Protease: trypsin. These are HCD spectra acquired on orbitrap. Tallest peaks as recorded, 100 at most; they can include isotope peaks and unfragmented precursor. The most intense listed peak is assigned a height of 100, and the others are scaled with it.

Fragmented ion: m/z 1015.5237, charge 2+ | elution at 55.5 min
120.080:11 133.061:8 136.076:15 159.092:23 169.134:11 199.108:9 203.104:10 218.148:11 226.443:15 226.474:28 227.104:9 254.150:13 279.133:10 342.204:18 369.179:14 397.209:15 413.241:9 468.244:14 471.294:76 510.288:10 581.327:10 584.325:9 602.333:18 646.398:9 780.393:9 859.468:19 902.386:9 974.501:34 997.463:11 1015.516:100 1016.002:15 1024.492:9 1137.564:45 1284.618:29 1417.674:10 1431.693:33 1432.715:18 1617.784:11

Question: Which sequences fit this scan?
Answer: LDLASVFFYN[Deamidated]GSIMPGVAK
Match probability: 0.99

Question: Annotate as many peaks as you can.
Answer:
imm F 120.080
imm Y 136.076
y(2) 218.148
PGV internal 254.150
b(3) 342.204
b(4) 413.241
y(5) 471.294
b(6)-H2O 581.327
y(6) 602.333
y(9) 859.468
y(10) 974.501
precursor^2 1015.516
y(11) 1137.564
y(12) 1284.618
y(13) 1431.693
y(15) 1617.784

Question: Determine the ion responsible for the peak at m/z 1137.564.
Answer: m/z 1137.564: y(11), the last 11 residues (YNGSIMPGVAK), charge 1+.